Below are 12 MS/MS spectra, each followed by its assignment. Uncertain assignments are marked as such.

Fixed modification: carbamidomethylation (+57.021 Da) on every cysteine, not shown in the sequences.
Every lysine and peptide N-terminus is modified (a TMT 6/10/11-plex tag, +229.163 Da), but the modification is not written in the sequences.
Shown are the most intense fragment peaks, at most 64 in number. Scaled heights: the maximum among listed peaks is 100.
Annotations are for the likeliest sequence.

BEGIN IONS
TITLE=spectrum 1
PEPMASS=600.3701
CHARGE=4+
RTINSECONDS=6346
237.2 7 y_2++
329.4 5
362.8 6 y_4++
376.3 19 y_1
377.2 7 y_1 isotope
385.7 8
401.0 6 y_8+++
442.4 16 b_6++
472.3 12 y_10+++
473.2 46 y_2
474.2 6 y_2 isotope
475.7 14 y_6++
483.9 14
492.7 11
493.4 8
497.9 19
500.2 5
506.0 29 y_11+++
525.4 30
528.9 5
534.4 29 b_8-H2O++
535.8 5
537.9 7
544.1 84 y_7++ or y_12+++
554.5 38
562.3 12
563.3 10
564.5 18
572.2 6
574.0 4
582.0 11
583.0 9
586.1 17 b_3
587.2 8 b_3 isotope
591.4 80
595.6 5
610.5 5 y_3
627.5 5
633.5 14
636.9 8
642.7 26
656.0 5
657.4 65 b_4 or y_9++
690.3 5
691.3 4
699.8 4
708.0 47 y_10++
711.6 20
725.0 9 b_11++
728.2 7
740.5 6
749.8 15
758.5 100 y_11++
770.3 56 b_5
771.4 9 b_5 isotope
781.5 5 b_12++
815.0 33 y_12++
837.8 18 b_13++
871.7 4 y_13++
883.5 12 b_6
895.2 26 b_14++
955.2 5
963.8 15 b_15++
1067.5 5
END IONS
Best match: INEALITTILHLLNHPK [very high]
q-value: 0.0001
Protein's organism: Mus musculus
Residues whose order the peaks leave open: I1-E3, T8-I9, L10-H11

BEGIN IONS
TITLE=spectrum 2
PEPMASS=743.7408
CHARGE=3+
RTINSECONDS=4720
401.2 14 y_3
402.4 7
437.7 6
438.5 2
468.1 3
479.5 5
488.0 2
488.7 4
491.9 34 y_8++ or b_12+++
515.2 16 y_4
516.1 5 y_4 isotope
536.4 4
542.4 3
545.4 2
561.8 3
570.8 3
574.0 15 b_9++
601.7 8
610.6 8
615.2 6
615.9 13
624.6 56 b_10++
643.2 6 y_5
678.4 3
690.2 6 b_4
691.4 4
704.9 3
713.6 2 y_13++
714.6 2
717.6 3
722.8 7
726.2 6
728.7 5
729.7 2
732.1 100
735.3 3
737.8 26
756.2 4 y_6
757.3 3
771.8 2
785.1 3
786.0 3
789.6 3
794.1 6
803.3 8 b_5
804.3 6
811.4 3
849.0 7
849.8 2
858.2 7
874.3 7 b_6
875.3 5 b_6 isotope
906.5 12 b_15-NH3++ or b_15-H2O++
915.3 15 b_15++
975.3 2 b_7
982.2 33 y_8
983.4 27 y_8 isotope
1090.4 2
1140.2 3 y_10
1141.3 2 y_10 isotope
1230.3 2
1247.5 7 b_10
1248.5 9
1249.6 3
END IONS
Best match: ALYLIATNGTPELQNPER [very high]
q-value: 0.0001
Protein's organism: Mus musculus
Residues whose order the peaks leave open: A1-L4, P11-E12, P16-R18

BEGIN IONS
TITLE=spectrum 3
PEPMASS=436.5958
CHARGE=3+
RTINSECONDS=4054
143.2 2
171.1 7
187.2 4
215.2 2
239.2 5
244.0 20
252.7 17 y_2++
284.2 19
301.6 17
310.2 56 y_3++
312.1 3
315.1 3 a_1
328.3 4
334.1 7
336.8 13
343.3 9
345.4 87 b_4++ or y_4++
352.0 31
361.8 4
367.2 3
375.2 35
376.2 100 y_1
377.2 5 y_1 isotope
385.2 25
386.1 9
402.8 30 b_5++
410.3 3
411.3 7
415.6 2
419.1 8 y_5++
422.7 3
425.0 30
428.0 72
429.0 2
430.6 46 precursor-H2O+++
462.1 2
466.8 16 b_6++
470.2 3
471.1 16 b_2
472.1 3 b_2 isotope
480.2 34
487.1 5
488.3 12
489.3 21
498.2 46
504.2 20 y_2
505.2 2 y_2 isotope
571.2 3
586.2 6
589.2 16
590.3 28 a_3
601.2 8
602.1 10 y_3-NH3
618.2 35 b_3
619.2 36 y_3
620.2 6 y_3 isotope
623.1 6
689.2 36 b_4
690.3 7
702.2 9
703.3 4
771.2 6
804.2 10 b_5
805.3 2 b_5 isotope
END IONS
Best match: IQFADQK [very high]
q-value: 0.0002
Protein's organism: Mus musculus
Residues whose order the peaks leave open: I1-Q2

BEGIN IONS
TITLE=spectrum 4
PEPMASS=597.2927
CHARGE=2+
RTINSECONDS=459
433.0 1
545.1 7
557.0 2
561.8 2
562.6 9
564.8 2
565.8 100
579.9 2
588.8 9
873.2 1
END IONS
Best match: EQEQM(ox)QR [low]

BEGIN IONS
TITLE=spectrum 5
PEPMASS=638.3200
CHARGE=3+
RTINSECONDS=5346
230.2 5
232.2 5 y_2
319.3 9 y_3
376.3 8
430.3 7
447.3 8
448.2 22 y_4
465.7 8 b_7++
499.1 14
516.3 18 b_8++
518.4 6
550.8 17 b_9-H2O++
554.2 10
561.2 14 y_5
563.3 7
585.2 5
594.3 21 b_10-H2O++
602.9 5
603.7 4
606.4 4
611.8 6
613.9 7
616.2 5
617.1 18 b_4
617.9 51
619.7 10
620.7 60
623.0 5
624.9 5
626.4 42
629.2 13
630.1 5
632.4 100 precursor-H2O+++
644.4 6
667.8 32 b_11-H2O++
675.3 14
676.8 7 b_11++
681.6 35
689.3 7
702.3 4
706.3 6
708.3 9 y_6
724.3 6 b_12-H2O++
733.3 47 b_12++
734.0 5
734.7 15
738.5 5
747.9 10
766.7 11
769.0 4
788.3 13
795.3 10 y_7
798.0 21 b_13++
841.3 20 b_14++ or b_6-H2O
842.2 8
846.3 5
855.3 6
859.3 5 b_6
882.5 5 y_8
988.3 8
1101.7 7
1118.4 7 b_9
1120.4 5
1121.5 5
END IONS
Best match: NSGELEATSSFLESGR [very high]
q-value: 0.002
Protein's organism: Mus musculus
Residues whose order the peaks leave open: N1-E4, L5-E6, G15-R16

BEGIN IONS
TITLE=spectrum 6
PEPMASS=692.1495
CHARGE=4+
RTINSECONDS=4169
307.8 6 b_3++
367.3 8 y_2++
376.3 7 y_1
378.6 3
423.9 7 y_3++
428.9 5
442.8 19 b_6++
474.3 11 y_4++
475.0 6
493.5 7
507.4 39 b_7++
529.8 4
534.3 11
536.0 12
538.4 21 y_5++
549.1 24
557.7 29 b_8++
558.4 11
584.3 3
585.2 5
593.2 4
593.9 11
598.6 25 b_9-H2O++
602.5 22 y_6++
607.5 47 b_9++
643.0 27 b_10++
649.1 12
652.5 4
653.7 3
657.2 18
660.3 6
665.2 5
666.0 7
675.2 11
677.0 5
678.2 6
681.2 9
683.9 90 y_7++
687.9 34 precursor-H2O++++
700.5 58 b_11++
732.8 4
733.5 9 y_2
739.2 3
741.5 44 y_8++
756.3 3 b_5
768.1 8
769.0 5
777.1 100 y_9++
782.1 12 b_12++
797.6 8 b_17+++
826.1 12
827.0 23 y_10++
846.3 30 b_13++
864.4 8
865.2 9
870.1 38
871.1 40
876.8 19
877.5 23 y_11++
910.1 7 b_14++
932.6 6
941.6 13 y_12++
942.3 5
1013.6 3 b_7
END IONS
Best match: RVEAAQETVADYQQTIKK [very high]
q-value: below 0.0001
Protein's organism: Mus musculus
Residues whose order the peaks leave open: R1-E3

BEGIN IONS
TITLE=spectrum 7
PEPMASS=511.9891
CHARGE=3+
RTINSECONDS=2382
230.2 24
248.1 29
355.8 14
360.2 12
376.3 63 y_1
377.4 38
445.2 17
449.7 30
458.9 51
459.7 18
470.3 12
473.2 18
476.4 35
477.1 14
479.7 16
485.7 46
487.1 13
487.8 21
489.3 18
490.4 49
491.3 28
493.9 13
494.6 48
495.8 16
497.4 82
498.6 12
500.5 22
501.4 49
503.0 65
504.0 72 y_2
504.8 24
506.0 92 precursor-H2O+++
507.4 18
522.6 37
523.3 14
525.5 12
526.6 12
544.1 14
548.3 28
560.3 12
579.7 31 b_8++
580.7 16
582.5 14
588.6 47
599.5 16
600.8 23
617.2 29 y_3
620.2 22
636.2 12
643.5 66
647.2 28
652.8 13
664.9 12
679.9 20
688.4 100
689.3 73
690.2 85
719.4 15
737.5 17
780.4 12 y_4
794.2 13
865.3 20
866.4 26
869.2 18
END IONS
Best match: RPGLTYLQK [very high]
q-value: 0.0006
Protein's organism: Mus musculus
Residues whose order the peaks leave open: R1-T5

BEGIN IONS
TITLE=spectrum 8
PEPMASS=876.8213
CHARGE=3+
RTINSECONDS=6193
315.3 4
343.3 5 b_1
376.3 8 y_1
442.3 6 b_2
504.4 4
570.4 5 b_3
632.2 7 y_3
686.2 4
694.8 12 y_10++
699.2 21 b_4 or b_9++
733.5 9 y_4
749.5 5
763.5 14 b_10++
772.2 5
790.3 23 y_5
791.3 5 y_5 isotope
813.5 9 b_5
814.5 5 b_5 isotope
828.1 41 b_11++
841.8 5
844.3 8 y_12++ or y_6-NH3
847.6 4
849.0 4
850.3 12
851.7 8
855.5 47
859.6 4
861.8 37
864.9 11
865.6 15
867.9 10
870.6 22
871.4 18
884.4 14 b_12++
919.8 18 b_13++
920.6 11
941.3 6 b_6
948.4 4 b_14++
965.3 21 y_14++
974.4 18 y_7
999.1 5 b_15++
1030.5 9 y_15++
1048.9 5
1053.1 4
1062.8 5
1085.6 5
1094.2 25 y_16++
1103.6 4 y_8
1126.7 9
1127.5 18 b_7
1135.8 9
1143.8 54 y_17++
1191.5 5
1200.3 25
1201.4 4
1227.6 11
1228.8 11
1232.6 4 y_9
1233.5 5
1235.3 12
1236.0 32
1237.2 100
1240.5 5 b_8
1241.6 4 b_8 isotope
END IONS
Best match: LVQENQWLREELAGTQQK [very high]
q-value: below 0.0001
Protein's organism: Mus musculus
Residues whose order the peaks leave open: none

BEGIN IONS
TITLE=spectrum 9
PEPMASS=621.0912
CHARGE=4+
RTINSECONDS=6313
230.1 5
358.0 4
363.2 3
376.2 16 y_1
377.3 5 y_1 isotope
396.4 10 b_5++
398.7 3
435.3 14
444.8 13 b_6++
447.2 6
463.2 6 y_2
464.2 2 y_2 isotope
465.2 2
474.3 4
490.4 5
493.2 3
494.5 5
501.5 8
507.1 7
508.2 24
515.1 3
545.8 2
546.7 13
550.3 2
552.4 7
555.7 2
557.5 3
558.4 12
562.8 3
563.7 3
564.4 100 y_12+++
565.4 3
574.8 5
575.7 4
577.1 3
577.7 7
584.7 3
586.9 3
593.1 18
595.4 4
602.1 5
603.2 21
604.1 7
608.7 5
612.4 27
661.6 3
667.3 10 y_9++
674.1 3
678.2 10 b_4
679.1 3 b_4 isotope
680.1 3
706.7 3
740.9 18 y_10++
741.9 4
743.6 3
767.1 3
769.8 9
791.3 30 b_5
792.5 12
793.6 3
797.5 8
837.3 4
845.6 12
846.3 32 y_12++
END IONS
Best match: SVFDIPIFTEEFLNHSK [very high]
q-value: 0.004
Protein's organism: Mus musculus
Residues whose order the peaks leave open: S1-D4, T9-H15

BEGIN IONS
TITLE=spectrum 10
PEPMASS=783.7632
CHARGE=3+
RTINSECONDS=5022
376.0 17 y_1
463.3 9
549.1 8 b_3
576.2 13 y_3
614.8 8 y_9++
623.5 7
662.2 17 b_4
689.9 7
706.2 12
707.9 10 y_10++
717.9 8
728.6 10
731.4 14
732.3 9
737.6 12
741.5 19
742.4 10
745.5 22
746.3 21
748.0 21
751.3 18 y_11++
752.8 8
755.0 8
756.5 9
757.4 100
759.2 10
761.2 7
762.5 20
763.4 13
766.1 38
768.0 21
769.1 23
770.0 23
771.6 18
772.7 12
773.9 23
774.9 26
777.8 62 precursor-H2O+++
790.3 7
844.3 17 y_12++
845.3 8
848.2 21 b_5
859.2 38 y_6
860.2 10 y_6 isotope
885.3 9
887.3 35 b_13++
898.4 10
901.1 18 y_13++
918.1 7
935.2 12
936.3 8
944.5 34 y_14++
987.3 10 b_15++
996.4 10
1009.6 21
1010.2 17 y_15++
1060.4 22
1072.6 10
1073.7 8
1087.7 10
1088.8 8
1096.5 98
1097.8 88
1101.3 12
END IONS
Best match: TMSLWSWVNRPGELSK [very high]
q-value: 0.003
Protein's organism: Mus musculus
Residues whose order the peaks leave open: V8-R10, P11-E13, L14-S15

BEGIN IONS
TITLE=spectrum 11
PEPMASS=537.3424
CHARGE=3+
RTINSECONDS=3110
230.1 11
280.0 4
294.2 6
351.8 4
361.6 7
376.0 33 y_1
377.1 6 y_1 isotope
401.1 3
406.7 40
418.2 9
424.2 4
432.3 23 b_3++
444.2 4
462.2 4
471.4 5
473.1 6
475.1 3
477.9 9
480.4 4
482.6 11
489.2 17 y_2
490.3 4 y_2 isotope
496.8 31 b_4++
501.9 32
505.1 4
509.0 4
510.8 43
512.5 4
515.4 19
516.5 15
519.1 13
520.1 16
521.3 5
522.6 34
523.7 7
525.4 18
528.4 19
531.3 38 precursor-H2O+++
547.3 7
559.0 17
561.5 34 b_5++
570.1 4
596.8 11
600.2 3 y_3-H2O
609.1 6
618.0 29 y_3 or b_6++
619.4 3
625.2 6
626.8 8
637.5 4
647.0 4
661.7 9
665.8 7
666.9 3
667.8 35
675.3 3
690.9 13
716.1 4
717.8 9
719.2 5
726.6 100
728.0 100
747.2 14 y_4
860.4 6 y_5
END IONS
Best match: KYLEELK [very high]
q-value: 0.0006
Protein's organism: Mus musculus
Residues whose order the peaks leave open: K1-Y2

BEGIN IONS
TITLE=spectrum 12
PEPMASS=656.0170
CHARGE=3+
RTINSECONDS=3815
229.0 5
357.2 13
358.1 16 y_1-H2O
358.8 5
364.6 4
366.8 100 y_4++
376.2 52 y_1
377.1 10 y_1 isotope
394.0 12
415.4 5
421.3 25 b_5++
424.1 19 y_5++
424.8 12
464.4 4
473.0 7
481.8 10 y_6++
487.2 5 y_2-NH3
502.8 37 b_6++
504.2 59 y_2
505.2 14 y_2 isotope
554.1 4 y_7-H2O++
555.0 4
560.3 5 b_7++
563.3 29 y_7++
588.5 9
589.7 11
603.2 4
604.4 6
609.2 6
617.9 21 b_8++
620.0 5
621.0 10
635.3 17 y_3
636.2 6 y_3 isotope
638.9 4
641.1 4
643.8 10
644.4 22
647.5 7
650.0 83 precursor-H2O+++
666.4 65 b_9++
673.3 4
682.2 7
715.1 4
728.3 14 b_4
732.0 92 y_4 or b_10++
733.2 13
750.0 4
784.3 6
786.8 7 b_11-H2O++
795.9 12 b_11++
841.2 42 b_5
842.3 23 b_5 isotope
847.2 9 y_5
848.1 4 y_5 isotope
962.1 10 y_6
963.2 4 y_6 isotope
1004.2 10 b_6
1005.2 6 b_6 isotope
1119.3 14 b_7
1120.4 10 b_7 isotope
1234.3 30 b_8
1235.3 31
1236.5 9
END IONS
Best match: LQEQIYDDPMQK [very high]
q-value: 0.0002
Protein's organism: Mus musculus
Residues whose order the peaks leave open: L1-Q4

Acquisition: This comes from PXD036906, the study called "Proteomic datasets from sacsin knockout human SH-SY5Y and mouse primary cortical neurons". The material is from Mus musculus. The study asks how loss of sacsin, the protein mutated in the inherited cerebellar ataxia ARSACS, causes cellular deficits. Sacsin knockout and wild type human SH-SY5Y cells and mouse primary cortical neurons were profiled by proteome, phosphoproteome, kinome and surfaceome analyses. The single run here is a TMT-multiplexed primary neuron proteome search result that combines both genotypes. enzyme=trypsin. Precursor fragmentation: CID. MS2 resolution: low (0.5 m/z tolerance).